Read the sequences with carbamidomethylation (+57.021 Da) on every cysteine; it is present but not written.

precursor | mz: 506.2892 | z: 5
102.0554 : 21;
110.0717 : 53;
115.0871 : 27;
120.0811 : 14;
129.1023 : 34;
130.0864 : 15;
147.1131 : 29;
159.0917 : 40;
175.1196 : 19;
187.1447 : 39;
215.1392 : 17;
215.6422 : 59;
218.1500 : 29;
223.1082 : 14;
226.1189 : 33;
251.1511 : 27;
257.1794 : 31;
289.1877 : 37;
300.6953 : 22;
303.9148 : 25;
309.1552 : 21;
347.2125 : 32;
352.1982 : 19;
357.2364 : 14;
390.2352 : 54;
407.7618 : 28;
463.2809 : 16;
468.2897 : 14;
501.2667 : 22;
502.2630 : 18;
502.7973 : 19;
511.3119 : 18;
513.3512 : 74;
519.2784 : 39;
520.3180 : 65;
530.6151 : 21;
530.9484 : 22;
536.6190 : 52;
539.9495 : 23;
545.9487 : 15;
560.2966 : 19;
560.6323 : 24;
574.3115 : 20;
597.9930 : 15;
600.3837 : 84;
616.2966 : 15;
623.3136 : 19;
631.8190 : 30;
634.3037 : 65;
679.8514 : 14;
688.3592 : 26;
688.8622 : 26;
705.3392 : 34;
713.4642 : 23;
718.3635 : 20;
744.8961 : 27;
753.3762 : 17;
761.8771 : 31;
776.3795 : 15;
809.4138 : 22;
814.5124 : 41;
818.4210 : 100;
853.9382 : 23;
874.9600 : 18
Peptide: TLHTTASNWLHLIPQTLSPLKR
Reliability: 0.99
Chemical formula: C115H187N33O31
Precursor mass error: +1.0 ppm
Intensity explained: 44%
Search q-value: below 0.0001
Source protein: Cytoplasmic dynein 1 heavy chain 1 (Dync1h1, Q9JHU4)
Residues: 4377-4398
Species: Mus musculus
Observed mass: 2526.410 Da
Identified fragments: 110.0717 is H immonium, 159.0917 is W immonium, 175.1196 is y1, 187.1447 is a2, 215.1392 is b2, 226.1189 is int(PQ), 251.1511 is int(LH), 257.1794 is y4 2+, 300.6953 is y5 2+, 347.2125 is y9 3+, 352.1982 is b3, 357.2364 is y6 2+, 407.7618 is y7 2+, 463.2809 is y8-NH3 2+, 468.2897 is y12 3+, 511.3119 is y9-H2O 2+, 513.3512 is y4, 520.3180 is y9 2+, 600.3837 is y5, 631.8190 is b11 2+, 679.8514 is b12-NH3 2+, 688.3592 is b12 2+, 688.8622 is b12 2+ isotope, 713.4642 is y6, 744.8961 is b13 2+, 814.5124 is y7
Probable co-eluting peptide: DRVLEELHKAEDSLLAADETAAK, 5+, precursor 505.66. Ions: 147.1131 is y1, 218.1500 is y2, 289.1877 is y3, 390.2352 is y4, 519.2784 is y5, 634.3037 is y6, 705.3392 is y7, 776.3795 is y8

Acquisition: Taxon: Mus musculus. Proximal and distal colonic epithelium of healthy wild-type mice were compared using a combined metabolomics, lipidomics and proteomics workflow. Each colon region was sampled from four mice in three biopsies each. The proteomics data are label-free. The sample: genotype: wild type; health: healthy. The proteins had been digested by trypsin. MS2 spectra: HCD, acquired on Q Exactive HF-X.